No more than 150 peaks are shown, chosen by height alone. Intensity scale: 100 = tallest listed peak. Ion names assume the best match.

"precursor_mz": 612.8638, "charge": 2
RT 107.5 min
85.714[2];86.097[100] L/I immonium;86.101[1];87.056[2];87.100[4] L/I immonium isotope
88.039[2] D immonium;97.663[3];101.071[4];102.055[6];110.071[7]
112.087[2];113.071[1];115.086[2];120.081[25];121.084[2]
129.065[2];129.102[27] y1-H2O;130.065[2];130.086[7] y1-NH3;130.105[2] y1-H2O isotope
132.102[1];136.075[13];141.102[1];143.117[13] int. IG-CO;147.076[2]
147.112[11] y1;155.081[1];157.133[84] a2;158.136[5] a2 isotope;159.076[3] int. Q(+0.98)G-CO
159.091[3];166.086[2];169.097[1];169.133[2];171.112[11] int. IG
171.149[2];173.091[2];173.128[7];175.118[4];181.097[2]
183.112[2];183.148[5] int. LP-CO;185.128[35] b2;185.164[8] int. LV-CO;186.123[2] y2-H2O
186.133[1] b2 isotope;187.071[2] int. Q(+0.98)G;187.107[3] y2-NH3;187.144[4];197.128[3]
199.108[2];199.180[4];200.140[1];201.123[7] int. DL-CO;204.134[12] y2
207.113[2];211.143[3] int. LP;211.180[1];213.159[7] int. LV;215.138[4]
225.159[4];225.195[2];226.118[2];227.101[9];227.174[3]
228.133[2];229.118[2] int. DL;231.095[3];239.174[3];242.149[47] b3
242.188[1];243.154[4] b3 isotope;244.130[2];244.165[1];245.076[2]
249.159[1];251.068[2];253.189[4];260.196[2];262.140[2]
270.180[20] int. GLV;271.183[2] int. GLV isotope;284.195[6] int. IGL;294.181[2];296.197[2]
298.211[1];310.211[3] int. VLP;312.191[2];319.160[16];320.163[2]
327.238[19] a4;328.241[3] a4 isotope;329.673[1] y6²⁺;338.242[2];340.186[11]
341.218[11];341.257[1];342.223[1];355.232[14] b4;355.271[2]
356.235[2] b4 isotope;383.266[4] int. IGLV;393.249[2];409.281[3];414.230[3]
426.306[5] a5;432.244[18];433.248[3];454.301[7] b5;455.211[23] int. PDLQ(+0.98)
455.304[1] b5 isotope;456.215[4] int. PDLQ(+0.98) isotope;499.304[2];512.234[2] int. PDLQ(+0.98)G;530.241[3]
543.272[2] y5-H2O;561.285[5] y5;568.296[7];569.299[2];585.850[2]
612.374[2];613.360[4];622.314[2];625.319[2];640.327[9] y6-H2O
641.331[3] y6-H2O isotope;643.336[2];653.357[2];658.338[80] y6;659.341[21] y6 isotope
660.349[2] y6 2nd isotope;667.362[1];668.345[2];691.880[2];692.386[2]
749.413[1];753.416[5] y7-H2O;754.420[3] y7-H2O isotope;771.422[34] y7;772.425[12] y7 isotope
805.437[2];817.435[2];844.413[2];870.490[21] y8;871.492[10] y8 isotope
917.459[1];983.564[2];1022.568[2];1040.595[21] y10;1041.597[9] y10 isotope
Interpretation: AIGLVLPDLQ(+0.98)GK 98%
Modifications: deamidation on Q10; Monoisotopic mass: 1223.7125 Da; Mass error: +0.4 ppm; Intensity explained: 71%; Bond coverage: 8 of 11; Precursor neutral mass: 1223.713 Da; Order taken from the database: A1-I2, D8-Q10

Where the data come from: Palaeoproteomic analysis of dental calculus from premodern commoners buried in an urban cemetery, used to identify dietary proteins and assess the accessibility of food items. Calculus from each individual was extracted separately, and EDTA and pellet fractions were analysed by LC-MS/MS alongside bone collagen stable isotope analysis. Proteins were subjected to digestion with trypsin. Instrument = Q Exactive Plus; fragmentation = HCD.